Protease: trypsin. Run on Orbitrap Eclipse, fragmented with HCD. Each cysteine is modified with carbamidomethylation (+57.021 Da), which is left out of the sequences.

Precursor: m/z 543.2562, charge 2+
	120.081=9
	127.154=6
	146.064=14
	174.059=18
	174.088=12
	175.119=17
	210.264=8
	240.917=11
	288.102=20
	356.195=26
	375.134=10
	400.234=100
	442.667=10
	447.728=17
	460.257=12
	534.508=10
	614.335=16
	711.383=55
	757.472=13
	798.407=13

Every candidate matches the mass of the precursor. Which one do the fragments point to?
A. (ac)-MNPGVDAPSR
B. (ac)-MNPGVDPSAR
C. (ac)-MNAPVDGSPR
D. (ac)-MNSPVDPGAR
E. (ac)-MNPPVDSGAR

Answer: D
Matched b and y ions by option: 4 for A, 4 for B, 4 for C, 9 for D and 4 for E.

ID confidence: 0.99
Annotation:
mz,ion
175.119,y1
400.234,y4
614.335,y6
711.383,y7
356.195,y7²⁺
798.407,y8
174.059,b1
288.102,b2
375.134,b3
447.728,y9-H2O²⁺
146.064,a1